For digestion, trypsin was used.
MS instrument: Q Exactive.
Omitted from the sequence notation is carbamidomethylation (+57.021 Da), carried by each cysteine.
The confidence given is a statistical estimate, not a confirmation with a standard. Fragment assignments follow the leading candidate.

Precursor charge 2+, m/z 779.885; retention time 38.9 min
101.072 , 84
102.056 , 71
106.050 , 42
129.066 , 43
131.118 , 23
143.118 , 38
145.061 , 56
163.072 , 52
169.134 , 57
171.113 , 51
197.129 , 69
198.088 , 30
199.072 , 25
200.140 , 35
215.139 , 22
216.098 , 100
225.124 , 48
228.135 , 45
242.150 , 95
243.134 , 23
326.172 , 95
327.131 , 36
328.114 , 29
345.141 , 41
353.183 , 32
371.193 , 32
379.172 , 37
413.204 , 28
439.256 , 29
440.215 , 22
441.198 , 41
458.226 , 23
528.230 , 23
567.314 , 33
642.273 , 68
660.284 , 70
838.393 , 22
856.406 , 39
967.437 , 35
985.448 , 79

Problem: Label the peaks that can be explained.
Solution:
* 101.072 = a1
* 102.056 = E immonium
* 106.050 = y1
* 129.066 = int(AG)
* 143.118 = int(VA-CO)
* 145.061 = y2-H2O
* 163.072 = y2
* 169.134 = int(PV-CO)
* 171.113 = int(VA)
* 197.129 = int(PV)
* 198.088 = b2-H2O
* 199.072 = b2-NH3
* 200.140 = int(QV-CO)
* 215.139 = int(EL-CO)
* 216.098 = b2
* 225.124 = int(EL-H2O)
* 228.135 = int(QV)
* 242.150 = int(LQ)
* 243.134 = int(EL)
* 326.172 = int(PVE)
* 327.131 = b3-H2O
* 328.114 = b3-NH3
* 345.141 = b3
* 353.183 = int(ELQ-H2O)
* 371.193 = int(ELQ)
* 413.204 = int(LSDP)
* 439.256 = int(PVEL)
* 440.215 = b4-H2O
* 441.198 = b4-NH3
* 458.226 = b4
* 528.230 = b5-NH3
* 567.314 = int(PVELQ)
* 642.273 = b6-H2O
* 660.284 = b6
* 838.393 = b8-H2O
* 856.406 = b8
* 967.437 = b9-H2O
* 985.448 = b9

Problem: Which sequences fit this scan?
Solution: QSELSDPVELQVAGS [high]

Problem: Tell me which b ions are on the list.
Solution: b2, b3, b4, b6, b8 and b9.